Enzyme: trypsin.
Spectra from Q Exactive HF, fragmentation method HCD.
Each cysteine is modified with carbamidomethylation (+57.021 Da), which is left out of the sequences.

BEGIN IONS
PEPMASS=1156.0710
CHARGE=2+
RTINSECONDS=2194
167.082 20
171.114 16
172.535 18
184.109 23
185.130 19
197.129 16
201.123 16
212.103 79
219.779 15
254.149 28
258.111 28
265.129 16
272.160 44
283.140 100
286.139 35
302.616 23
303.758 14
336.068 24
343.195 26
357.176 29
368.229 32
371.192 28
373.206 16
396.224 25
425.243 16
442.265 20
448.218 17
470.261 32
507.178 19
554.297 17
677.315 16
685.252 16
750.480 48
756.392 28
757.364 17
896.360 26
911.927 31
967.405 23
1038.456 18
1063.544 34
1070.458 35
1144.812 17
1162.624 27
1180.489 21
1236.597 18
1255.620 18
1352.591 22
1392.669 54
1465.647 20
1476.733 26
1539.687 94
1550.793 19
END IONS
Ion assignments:
mz,ion
171.114,b2
286.139,b3
357.176,b4
470.261,b5
756.392,b8
1063.544,b11
1162.624,b12
1392.669,b14
1539.687,b15
201.123,y2-H2O
272.160,y3-H2O
442.265,a5
283.140,internal PNA
343.195,internal ALSA
371.192,internal ADAL
396.224,internal PNAL
What it could be:
1) VADALTNAVAHVDDM[Oxidation]PNALSALS, strong
Mods: oxidation on M15; Precursor error: +4.9 ppm; Cleavages seen: 9 of 22; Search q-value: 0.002; Measured neutral mass: 2310.127 Da; Termini: one end was not made by the enzyme